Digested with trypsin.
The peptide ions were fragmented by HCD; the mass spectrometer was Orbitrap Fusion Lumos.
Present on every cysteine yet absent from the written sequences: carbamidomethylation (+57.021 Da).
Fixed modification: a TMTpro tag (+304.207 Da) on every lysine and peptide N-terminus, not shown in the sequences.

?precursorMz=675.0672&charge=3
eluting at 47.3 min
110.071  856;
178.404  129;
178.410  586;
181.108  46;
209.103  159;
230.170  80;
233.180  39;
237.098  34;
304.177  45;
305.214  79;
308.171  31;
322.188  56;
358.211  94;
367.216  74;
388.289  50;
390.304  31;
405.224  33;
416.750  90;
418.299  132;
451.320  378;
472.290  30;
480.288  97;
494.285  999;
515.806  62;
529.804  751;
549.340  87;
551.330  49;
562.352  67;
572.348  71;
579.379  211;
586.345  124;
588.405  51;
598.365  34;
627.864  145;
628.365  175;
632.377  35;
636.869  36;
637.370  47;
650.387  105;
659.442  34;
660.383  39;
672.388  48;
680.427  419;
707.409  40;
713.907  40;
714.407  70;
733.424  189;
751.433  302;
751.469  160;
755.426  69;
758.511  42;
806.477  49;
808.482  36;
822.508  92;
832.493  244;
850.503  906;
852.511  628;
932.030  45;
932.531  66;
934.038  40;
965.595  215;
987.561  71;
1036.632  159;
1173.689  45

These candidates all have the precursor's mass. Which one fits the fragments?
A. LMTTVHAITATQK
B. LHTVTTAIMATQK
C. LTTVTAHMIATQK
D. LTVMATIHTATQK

A, namely LMTTVHAITATQK. b and y ions with a match: 19 for A, 7 for B, 7 for C and 9 for D.

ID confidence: 99%
Peaks accounted for:
- y1, 451.320
- y2, 579.379
- y3, 680.427
- y4, 751.469
- y5, 852.511
- y6, 965.595
- y7, 1036.632
- y8, 1173.689
- b1, 418.299
- b2, 549.340
- b3, 650.387
- b4, 751.433
- b5, 850.503
- b6, 987.561
- b6 2+, 494.285
- b7 2+, 529.804
- b8 2+, 586.345
- b9 2+, 636.869
- b10 2+, 672.388
- y2-NH3, 562.352
- y9-NH3 2+, 628.365
- b3-H2O, 632.377
- b4-H2O, 733.424
- b5-H2O, 832.493
- b9-H2O 2+, 627.864
- b11-H2O 2+, 713.907
- a1, 390.304
- a5, 822.508
- internal HA-CO, 181.108
- internal HA, 209.103
- internal VHA, 308.171
- internal HAI, 322.188
- imm(H), 110.071
- tag ion, 305.214
- b9 2+ M+1, 637.370
- b11-H2O 2+ M+1, 714.407